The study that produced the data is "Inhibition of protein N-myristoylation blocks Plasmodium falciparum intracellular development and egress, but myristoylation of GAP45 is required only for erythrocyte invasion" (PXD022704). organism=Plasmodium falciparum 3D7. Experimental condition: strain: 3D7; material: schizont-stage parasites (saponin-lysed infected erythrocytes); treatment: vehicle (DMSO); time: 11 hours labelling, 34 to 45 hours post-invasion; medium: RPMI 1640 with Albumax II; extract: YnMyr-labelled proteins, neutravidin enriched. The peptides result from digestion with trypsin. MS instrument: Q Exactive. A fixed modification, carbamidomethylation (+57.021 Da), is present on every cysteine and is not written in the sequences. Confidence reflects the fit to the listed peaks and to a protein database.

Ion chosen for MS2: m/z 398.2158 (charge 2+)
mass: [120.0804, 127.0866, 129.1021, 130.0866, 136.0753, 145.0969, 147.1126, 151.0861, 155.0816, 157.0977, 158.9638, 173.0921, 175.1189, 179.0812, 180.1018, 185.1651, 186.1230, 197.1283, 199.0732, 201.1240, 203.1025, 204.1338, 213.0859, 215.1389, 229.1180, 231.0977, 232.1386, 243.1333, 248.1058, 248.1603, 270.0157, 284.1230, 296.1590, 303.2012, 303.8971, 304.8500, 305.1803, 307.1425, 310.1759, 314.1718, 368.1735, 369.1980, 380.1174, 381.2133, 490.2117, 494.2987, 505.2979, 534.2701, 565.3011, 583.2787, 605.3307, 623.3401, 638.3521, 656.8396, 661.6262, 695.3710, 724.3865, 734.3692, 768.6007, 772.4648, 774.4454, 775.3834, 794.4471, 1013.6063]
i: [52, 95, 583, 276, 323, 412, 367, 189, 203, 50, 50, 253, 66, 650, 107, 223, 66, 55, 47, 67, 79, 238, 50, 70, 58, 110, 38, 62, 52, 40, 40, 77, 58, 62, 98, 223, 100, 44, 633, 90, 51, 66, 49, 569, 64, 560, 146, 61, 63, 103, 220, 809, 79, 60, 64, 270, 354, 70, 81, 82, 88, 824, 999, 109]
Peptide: ATEIAYK
Certainty: 0.99
Precursor error: -0.5 ppm
Intensity explained: 50%
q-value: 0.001
Protein: ATP-dependent zinc metalloprotease FTSH 1 (PF3D7_1239700, Q8I526)
Measured neutral mass: 794.417 Da
Stretches of unproven order: none
Peak assignments:
* 147.11 = y(1)+
* 310.18 = y(2)+
* 381.21 = y(3)+
* 494.30 = y(4)+
* 623.34 = y(5)+
* 724.39 = y(6)+
* 173.09 = b(2)+
* 129.10 = y(1)-H2O+
* 130.09 = y(1)-NH3+
* 605.33 = y(5)-H2O+
* 155.08 = b(2)-H2O+
* 284.12 = b(3)-H2O+
* 145.10 = a(2)+
* 203.10 = int TE-CO
* 213.09 = int TE-H2O
* 215.14 = int EI-CO
* 231.10 = int TE
* 243.13 = int EI
* 296.16 = int EIA-H2O
* 314.17 = int EIA
* 136.08 = immonium Y